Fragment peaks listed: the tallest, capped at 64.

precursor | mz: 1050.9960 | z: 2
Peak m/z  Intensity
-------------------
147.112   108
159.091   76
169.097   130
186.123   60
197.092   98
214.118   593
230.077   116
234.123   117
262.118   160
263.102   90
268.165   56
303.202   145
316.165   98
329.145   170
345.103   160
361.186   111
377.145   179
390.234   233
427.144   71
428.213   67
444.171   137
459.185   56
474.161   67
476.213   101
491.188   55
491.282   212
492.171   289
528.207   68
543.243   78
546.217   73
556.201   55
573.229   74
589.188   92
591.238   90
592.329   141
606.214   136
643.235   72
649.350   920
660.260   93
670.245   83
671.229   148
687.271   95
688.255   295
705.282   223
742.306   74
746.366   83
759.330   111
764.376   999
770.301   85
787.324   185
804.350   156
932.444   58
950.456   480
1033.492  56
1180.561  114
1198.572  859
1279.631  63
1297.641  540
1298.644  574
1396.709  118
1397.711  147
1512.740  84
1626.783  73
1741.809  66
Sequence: VNFDNDVVFTWN[Deamidated]GTTSGVK (confident, 98%)
Formula: C94H137N23O32
Theoretical neutral mass: 2099.9800 Da
Backbone bonds with an ion: 14 of 18
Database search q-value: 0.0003
Protein: phosphoserine transaminase (Cthe_0295, A3DC54)
Position in protein: 130-148
Order taken from the database: V1-N2, N5-D6, F9-T10, G17-V18
Fragment assignments: y1+ (147.11); W immonium (159.09); a2+ (186.12); b2-NH3+ (197.09); b2+ (214.12); internal DN (230.08); internal NF-CO (234.12); internal NF (262.12); internal FD (263.10); y3+ (303.20); internal NDV (329.15); internal DND (345.10); b3+ (361.19); internal NFD (377.15); y4+ (390.23); internal NDVV (428.21); internal DNDV (444.17); b4-NH3+ (459.19); b4+ (476.21); internal NFDN (491.19); y5+ (491.28); internal FDND (492.17); b5-NH3+ (573.23); y6+ (592.33); y7+ (649.35); b6-H2O+ (687.27); b6-NH3+ (688.26); b6+ (705.28); y8-H2O+ (746.37); y8+ (764.38); b7-NH3+ (787.32); b7+ (804.35); y9-H2O+ (932.44); y9+ (950.46); y10-H2O+ (1033.49); y11-H2O+ (1180.56); y11+ (1198.57); y12-H2O+ (1279.63); y12+ (1297.64); y12+ iso1 (1298.64); y13+ (1396.71); y13+ iso1 (1397.71)

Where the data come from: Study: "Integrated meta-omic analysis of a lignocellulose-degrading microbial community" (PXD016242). Enzyme used for proteolysis: trypsin. Instrument: Q Exactive, HCD.